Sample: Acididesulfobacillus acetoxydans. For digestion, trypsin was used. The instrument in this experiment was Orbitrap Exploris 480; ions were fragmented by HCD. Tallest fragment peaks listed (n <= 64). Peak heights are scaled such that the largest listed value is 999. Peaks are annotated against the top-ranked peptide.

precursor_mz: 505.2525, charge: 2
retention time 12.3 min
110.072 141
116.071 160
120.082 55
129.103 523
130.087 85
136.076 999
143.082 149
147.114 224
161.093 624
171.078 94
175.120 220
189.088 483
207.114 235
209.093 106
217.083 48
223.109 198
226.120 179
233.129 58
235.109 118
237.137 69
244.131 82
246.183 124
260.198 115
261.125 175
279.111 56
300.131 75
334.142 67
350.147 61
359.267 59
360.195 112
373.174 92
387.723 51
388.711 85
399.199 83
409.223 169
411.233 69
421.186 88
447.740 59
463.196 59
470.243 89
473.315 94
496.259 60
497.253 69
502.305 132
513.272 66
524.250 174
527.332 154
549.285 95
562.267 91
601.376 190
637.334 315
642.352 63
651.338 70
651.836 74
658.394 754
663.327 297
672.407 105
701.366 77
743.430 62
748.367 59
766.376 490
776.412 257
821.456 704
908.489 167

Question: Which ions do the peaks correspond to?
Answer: y6 = 766.38, y5 = 637.33, y1 = 175.12, b2-18 = 226.12, y4 = 524.25, y3 = 409.22, b3 = 373.17, b2 = 244.13, y7^2+ = 447.74, y6-18 = 748.37, immonium F = 120.08

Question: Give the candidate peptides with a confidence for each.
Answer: DKELDFSR (99%)

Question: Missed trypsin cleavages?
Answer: The number of missed sites is 1: after K2.

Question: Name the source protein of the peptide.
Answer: Periplasmic oligopeptide-binding protein (DEACI_1014, A0A8S0WWL1), residues 287 to 294.